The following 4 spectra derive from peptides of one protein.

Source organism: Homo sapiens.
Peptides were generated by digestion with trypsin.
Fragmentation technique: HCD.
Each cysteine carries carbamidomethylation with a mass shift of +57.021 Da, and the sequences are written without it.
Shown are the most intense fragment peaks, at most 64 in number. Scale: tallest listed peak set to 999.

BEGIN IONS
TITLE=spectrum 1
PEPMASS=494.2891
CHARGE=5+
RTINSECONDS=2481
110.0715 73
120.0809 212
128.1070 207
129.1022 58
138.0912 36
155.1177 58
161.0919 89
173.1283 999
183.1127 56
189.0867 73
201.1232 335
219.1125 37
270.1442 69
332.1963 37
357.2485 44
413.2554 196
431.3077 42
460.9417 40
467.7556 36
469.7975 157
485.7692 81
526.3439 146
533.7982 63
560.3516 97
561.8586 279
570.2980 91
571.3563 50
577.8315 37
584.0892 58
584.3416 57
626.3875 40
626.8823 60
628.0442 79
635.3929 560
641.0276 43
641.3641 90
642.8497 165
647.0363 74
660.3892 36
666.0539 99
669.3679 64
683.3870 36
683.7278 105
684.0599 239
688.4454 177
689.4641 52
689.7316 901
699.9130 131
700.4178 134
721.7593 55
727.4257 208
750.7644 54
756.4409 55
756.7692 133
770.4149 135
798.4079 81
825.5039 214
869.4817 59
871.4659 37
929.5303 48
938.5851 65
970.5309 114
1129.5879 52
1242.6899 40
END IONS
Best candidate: VTSIADRLNVEFALIHKERKK, probability 99%
Fragment matches:
431.31 y(3)
560.35 y(4)
688.45 y(5)
825.50 y(6)
413.26 y(6)++
938.59 y(7)
469.80 y(7)++
526.34 y(8)++
561.86 y(9)++
635.39 y(10)++
699.91 y(11)++
666.05 y(16)+++
689.73 y(17)+++
727.43 y(18)+++
756.44 y(19)+++
201.12 b(2)
970.53 b(9)
485.77 b(9)++
129.10 y(1)-H2O
626.39 y(10)-H2O++
626.88 y(10)-NH3++
183.11 b(2)-H2O
270.14 b(3)-H2O
173.13 a(2)
161.09 internal-TS-CO
189.09 internal-TS
219.11 internal-FA
332.20 internal-FAL
110.07 immonium H
120.08 immonium F
700.42 y(11)++ isotope
756.77 y(19)+++ isotope

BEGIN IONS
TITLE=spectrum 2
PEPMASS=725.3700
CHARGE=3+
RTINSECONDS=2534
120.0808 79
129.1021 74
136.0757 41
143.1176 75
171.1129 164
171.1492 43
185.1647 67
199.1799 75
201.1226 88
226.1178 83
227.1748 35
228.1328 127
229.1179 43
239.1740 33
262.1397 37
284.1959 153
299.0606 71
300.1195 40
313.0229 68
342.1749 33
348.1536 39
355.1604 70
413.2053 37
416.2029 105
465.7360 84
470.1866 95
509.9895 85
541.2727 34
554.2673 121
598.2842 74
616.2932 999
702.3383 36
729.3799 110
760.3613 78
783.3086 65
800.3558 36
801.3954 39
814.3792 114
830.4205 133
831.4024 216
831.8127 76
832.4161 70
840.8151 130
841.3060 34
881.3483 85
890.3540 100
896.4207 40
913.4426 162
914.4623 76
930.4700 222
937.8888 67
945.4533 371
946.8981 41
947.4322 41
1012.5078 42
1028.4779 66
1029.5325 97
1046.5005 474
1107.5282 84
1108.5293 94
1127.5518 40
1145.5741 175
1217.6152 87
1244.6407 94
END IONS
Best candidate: INNAAFEAVVVTN[Deamidated]TIPQEDK, probability 99%
Fragment matches:
262.14 y(2)
616.29 y(5)
729.38 y(6)
830.42 y(7)
945.45 y(8)
1046.50 y(9)
1145.57 y(10)
1244.64 y(11)
228.13 b(2)
342.17 b(3)
760.36 b(7)
831.40 b(8)
930.47 b(9)
1029.53 b(10)
129.10 y(1)-H2O
598.28 y(5)-H2O
1028.48 y(9)-H2O
1127.55 y(10)-H2O
814.38 b(8)-NH3
913.44 b(9)-NH3
1012.51 b(10)-NH3
143.12 internal-AV-CO
171.11 internal-AV
201.12 internal-VT
226.12 internal-PQ
348.15 internal-AFE
355.16 internal-PQE
470.19 internal-PQED
120.08 immonium F

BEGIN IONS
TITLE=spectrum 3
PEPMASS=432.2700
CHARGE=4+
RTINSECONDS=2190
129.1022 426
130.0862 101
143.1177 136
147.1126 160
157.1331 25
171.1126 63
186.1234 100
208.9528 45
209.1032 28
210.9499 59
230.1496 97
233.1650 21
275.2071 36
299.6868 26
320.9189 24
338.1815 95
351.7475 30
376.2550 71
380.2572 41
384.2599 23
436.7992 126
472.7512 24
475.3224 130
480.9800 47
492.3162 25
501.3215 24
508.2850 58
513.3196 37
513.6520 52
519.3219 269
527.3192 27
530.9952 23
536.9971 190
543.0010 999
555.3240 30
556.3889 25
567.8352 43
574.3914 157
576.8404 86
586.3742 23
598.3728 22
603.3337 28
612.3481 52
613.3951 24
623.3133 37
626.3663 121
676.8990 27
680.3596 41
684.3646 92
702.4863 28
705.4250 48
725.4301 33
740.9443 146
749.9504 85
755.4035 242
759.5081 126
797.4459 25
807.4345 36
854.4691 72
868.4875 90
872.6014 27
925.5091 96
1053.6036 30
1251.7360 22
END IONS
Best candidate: VADRLGLELGKVVTKK, probability 99%
Fragment matches:
147.11 y(1)
275.21 y(2)
376.26 y(3)
475.32 y(4)
574.39 y(5)
702.49 y(6)
351.75 y(6)++
759.51 y(7)
380.26 y(7)++
436.80 y(8)++
501.32 y(9)++
586.37 y(11)++
480.98 y(13)+++
519.32 y(14)+++
543.00 y(15)+++
171.11 b(2)
555.32 b(5)
612.35 b(6)
725.43 b(7)
854.47 b(8)
576.84 b(11)++
1251.74 b(12)
527.32 b(15)+++
129.10 y(1)-H2O
130.09 y(1)-NH3
492.32 y(9)-H2O++
567.84 b(11)-H2O++
143.12 a(2)
186.12 internal-GK
230.15 internal-TK
384.26 internal-GKVV

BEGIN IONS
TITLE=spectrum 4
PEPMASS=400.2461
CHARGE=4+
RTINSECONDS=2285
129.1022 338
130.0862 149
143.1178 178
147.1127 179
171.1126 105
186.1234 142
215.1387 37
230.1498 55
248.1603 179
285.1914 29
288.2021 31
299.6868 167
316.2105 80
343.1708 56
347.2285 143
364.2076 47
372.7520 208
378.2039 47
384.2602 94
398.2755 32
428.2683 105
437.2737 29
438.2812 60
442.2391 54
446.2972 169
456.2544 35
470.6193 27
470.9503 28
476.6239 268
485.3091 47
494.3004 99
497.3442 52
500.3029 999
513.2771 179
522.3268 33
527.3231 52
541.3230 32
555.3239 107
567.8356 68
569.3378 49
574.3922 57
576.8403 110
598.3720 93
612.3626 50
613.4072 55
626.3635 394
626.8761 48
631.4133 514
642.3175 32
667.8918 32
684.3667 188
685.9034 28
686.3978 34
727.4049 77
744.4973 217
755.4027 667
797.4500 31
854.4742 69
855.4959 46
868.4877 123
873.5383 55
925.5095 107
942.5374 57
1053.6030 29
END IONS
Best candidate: VADRLGLELGKVVTK, probability 99%
Fragment matches:
147.11 y(1)
248.16 y(2)
347.23 y(3)
446.30 y(4)
574.39 y(5)
631.41 y(6)
316.21 y(6)++
744.50 y(7)
372.75 y(7)++
873.54 y(8)
437.27 y(8)++
522.33 y(10)++
438.28 y(12)+++
476.62 y(13)+++
500.30 y(14)+++
171.11 b(2)
442.24 b(4)
555.32 b(5)
854.47 b(8)
576.84 b(11)++
129.10 y(1)-H2O
130.09 y(1)-NH3
230.15 y(2)-H2O
215.14 y(4)-NH3++
613.41 y(6)-H2O
428.27 y(8)-H2O++
567.84 b(11)-H2O++
143.12 a(2)
186.12 internal-GK
285.19 internal-GKV
343.17 internal-ADR
384.26 internal-GKVV
398.28 internal-LGKV
456.25 internal-ADRL

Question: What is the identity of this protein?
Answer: Ribose-phosphate pyrophosphokinase 2 (PRPS2, P11908).

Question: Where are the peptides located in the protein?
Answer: VADRLGLELGKVVTK (19-33), VADRLGLELGKVVTKK (19-34), VTSIADRLNVEFALIHKERKK (178-198), INNAAFEAVVVTNTIPQEDK (261-280).

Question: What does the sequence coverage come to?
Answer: 57 of 318 amino acid residues (18%).